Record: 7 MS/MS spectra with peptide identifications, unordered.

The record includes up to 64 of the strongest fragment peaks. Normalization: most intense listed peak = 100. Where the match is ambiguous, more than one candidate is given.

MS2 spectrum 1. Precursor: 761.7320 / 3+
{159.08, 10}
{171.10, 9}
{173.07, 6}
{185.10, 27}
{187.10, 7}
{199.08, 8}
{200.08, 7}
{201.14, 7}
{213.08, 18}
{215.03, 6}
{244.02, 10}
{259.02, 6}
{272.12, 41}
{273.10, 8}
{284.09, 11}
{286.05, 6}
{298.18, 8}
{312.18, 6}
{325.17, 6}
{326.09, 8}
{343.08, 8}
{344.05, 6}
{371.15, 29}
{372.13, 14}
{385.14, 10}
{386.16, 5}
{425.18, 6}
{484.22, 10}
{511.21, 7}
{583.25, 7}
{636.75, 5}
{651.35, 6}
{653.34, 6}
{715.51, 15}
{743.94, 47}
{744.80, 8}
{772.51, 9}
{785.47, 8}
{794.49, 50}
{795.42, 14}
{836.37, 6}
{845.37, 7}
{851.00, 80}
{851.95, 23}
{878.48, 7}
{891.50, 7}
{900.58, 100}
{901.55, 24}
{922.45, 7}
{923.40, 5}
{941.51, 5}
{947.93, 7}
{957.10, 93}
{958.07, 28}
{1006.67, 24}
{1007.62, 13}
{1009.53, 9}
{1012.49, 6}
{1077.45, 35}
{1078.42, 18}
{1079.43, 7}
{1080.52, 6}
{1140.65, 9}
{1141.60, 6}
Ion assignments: imm W (159.08), b_2 (173.07), y_1 (185.10), a_3 (244.02), b_3 (272.12), y_2-H2O (298.18), b_4 (371.15), b_5 (484.22), b_6 (583.25), y_12++ or b_14-H2O++ (715.51), y_13++ (743.94), y_14-H2O++ (785.47), y_14++ (794.49), y_7 (836.37), y_15++ (851.00), y_16-H2O++ (891.50), y_16++ (900.58), y_17-H2O++ (947.93), y_17++ (957.10), y_18++ (1006.67), y_10 (1077.45), y_10 isotope (1078.42)
Best hit: GDVVIVLTGWR[+10.0083]PGSGFTNTMR[+10.0083]
Est. probability: 0.99

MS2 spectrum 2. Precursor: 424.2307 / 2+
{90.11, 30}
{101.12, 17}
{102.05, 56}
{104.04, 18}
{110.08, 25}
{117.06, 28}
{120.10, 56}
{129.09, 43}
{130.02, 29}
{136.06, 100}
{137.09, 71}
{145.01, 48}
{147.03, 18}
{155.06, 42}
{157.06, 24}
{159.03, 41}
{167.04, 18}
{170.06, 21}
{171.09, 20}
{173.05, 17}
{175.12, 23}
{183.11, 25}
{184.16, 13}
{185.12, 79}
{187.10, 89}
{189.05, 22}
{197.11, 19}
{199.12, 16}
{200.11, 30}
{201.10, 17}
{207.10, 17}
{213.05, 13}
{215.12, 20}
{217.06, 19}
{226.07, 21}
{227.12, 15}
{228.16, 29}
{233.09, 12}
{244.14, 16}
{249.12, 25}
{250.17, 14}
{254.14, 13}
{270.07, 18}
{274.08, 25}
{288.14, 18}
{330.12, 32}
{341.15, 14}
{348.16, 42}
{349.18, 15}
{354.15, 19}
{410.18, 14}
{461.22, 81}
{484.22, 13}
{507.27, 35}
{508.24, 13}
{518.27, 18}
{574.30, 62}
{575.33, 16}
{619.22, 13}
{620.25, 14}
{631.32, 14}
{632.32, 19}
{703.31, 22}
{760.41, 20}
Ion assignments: a_2 (117.06), imm Y (136.06), b_2 (145.01), y_1-H2O (167.04), y_1 (185.12), b_3 (274.08), y_2-H2O (330.12), y_2 (348.16), y_3 (461.22), y_4 (574.30), y_4 isotope (575.33), y_5 (703.31), y_6 (760.41)
Best hit: SGEILYR[+10.0083]
Est. probability: 0.99

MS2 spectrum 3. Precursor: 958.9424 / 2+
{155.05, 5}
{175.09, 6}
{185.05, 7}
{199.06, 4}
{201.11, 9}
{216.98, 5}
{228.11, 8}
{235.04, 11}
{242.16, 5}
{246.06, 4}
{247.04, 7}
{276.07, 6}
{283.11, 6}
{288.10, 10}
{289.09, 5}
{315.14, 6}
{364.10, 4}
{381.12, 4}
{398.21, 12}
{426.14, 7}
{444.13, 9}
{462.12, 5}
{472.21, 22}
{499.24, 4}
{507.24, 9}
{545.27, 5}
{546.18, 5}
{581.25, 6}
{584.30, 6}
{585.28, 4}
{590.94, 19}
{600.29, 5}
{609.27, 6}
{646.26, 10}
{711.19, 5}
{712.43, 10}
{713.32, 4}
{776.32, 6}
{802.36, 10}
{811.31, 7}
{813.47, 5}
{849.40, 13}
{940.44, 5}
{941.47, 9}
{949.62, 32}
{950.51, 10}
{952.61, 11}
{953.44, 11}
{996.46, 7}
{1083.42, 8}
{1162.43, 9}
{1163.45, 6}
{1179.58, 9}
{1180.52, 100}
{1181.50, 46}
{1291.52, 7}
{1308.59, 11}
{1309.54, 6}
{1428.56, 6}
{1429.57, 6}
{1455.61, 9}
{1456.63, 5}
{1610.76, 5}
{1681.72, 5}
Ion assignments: b_2 (175.09), y_1 (185.05), b_3-H2O (228.11), b_3 (246.06), b_4-H2O (315.14), y_3-NH3 (381.12), y_3 (398.21), b_5-H2O (444.13), b_5 (462.12), a_6 (581.25), y_5 (584.30), y_10++ (590.94), b_6 (609.27), y_11-H2O++ or y_11-NH3++ (646.26), y_6 (712.43), y_6 isotope (713.32), y_7 (849.40), precursor-H2O++ (949.62), y_8 (996.46), y_9 (1083.42), y_10-H2O (1162.43), y_10 (1180.52), y_10 isotope (1181.50), y_11-NH3 (1291.52), y_11 (1308.59), y_11 isotope (1309.54), y_12 (1455.61), y_12 isotope (1456.63)
Best hit: SSASEFQPSFHQADNVR[+10.0083]
Est. probability: 0.99

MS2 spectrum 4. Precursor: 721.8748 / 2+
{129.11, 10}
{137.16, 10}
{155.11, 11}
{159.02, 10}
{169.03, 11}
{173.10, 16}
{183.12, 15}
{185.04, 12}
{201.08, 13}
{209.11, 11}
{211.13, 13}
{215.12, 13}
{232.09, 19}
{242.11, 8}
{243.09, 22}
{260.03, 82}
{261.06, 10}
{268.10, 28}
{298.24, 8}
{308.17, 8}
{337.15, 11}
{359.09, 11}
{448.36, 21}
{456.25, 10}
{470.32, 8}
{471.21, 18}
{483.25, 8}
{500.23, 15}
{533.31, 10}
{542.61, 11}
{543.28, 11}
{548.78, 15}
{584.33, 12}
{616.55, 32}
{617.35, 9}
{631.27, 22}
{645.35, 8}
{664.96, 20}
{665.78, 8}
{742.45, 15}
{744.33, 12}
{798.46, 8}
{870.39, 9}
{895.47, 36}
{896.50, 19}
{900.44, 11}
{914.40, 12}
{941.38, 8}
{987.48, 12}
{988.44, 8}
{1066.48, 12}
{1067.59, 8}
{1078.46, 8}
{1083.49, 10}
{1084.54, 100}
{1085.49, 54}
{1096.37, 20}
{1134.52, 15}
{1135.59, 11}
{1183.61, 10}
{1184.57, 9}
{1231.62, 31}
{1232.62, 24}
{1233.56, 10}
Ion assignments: y_1-H2O (137.16), y_1 (155.11), a_2 (232.09), y_2 or b_2-H2O (242.11), b_2 (260.03), b_3 (359.09), b_4 (456.25), y_5 (471.21), b_5 (543.28), y_6 (584.33), y_8 (742.45), y_10 (900.44), y_11 (987.48), y_11 isotope (988.44), y_12-H2O (1066.48), y_12-H2O isotope (1067.59), y_12 (1084.54), y_12 isotope (1085.49), y_13 (1183.61), y_13 isotope (1184.57)
Best hit: VC[+57.0215]VPSSASALGTASK[+8.0142]
Est. probability: 0.99

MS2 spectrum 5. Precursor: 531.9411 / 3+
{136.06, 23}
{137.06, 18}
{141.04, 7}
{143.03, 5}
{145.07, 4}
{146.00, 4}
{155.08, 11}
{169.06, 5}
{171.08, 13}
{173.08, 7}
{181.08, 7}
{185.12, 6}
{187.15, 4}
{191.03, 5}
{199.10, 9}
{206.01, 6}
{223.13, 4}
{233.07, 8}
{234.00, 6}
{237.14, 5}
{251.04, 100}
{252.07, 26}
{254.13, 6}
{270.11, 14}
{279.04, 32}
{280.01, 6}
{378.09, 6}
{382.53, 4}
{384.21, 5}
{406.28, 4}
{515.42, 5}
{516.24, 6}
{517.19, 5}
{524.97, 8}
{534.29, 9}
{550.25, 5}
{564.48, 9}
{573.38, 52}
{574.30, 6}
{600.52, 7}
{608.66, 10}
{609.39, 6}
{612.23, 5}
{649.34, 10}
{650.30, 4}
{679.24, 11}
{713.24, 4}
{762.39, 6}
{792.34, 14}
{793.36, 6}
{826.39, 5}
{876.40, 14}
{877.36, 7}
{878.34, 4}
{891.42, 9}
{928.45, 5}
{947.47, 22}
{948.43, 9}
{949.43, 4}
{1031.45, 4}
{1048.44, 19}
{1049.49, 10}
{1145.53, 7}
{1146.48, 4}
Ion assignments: imm Y (136.06), y_1 (155.08), a_2 (251.04), y_2 (270.11), b_2 (279.04), b_3 (378.09), y_3 (406.28), y_9++ (524.97), y_4 (534.29), y_10-H2O++ (564.48), y_10++ (573.38), y_11++ (608.66), y_5 (649.34), y_5 isotope (650.30), y_6 (762.39), y_7 (876.40), y_7 isotope (877.36), y_8 (947.47), y_8 isotope (948.43), y_9-NH3 (1031.45), y_9 (1048.44), y_9 isotope (1049.49), y_10 (1145.53), y_10 isotope (1146.48)
Best hit: DYVAPTANLDQK[+8.0142]DK[+8.0142]
Est. probability: 0.99

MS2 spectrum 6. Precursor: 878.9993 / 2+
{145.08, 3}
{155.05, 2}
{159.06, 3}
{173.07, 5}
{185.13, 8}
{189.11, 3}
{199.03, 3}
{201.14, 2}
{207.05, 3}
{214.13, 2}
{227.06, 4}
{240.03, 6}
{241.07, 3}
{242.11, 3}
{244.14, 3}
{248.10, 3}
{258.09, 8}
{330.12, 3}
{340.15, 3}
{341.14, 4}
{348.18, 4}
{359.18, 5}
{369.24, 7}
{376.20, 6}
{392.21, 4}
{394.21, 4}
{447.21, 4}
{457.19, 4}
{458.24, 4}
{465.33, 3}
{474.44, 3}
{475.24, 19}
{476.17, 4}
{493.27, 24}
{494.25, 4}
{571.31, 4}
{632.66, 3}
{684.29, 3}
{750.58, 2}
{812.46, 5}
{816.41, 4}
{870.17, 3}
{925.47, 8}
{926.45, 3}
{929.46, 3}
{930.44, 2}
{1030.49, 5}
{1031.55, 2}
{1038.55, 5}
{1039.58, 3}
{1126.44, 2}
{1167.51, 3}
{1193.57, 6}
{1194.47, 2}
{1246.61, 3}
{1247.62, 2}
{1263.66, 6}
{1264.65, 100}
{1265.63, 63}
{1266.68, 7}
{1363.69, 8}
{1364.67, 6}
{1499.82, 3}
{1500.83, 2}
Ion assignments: y_1 (185.13), b_2-H2O (240.03), b_2 (258.09), y_3 (369.24), b_3-H2O (376.20), b_3 (394.21), a_4 (465.33), b_4-H2O (475.24), b_4 (493.27), b_4 isotope (494.25), y_5 (571.31), y_6 (684.29), y_13++ (750.58), y_7 (812.46), precursor-H2O++ (870.17), y_8 (925.47), y_8 isotope (926.45), y_9 (1038.55), y_9 isotope (1039.58), y_11-H2O (1246.61), y_11 (1264.65), y_11 isotope (1265.63), y_12 (1363.69), y_12 isotope (1364.67), y_13 (1499.82), y_13 isotope (1500.83)
Best hit: EQK[+8.0142]VPEILQLSDALR[+10.0083]
Est. probability: 0.99

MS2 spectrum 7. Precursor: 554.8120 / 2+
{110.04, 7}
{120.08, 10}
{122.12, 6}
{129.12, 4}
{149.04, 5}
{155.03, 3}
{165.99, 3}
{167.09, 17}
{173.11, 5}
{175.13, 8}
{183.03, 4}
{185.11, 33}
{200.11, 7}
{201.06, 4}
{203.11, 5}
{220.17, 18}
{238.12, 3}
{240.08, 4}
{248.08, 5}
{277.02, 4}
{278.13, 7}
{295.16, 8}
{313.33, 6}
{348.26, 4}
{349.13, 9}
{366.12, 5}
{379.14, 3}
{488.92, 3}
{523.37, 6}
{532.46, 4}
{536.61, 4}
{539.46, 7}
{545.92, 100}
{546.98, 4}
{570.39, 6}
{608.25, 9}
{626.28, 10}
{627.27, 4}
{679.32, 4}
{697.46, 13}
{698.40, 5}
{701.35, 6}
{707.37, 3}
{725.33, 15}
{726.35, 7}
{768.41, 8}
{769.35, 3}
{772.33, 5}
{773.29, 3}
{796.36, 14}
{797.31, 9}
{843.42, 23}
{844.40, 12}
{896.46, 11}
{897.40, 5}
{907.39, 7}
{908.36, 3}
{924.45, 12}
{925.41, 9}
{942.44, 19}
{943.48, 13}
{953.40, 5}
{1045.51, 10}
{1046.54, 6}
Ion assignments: y_1-H2O (167.09), y_1 (185.11), a_2 (238.12), b_2-H2O (248.08), y_2-H2O (295.16), y_3-H2O (366.12), precursor-H2O++ (545.92), y_5 (570.39), b_6-H2O (608.25), b_6 (626.28), b_6 isotope (627.27), y_6 (701.35), b_7-H2O (707.37), b_7 (725.33), b_7 isotope (726.35), a_8 (768.41), y_7 (772.33), y_7 isotope (773.29), b_8 (796.36), y_8 (843.42), y_8 isotope (844.40), a_9 (896.46), b_9-NH3 (907.39), b_9-NH3 isotope (908.36), b_9 (924.45), y_9 (942.44), y_9 isotope (943.48)
Best hit: R[+10.0083]VAAMSVAQR[+10.0083]
Est. probability: 0.99

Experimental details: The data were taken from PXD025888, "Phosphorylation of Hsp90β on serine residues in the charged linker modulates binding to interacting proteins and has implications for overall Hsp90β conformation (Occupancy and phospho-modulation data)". The sample originates from Homo sapiens. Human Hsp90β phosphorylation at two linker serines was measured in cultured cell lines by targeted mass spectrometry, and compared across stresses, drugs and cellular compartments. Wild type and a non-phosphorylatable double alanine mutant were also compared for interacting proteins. The instrument in this experiment was Orbitrap Fusion. Fragment tolerance: 0.5 m/z.